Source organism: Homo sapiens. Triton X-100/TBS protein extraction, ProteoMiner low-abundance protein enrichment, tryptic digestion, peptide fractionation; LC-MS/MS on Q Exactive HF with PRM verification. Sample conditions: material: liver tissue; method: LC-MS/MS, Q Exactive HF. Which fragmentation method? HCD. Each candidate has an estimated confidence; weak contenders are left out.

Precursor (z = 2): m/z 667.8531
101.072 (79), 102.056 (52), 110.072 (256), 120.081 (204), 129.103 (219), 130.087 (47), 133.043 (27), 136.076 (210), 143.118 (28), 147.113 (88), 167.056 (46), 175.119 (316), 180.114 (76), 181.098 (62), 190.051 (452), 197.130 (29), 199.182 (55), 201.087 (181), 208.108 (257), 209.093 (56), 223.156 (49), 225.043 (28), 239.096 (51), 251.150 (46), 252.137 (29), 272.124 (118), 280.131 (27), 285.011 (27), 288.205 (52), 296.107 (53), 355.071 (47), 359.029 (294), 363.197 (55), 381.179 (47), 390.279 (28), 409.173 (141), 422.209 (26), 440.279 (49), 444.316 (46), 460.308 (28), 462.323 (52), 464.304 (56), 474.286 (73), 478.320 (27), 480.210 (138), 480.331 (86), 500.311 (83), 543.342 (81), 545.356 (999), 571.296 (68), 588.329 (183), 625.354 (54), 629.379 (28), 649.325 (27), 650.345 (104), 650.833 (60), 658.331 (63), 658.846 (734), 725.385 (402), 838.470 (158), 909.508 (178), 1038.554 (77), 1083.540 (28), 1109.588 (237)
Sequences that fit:
* QPAEAIHNWIR (0.99)
PTMs: none
Chemical formula: C60H91N19O16
Calculated mass: 1333.6891 Da
Mass error: +1.9 ppm
Explained intensity: 50%
Bond coverage: 9 of 10
Marked peaks:
101.072 79 a1
102.056 52 imm. E
110.072 256 imm. H
120.081 204 unassigned
129.103 219 unassigned
130.087 47 unassigned
133.043 27 unassigned
136.076 210 unassigned
143.118 28 unassigned
147.113 88 unassigned
167.056 46 unassigned
175.119 316 y1
180.114 76 unassigned
181.098 62 unassigned
190.051 452 unassigned
197.130 29 unassigned
199.182 55 unassigned
201.087 181 internal AE
208.108 257 b2-H2O
209.093 56 b2-NH3
223.156 49 internal IH-CO
225.043 28 unassigned
239.096 51 unassigned
251.150 46 internal IH
252.137 29 unassigned
272.124 118 internal AEA
280.131 27 b3-NH3
285.011 27 unassigned
288.205 52 y2
296.107 53 unassigned
355.071 47 unassigned
359.029 294 unassigned
363.197 55 y5²⁺
381.179 47 unassigned
390.279 28 unassigned
409.173 141 b4-NH3
422.209 26 b8-H2O²⁺
440.279 49 unassigned
444.316 46 unassigned
460.308 28 unassigned
462.323 52 unassigned
464.304 56 unassigned
474.286 73 y3
478.320 27 unassigned
480.210 138 b5-NH3
480.331 86 unassigned
500.311 83 unassigned
543.342 81 unassigned
545.356 999 unassigned
571.296 68 y4-NH3
588.329 183 y4
625.354 54 unassigned
629.379 28 unassigned
649.325 27 unassigned
650.345 104 unassigned
650.833 60 unassigned
658.331 63 unassigned
658.846 734 parent-H2O²⁺
725.385 402 y5
838.470 158 y6
909.508 178 y7
1038.554 77 y8
1083.540 28 unassigned
1109.588 237 y9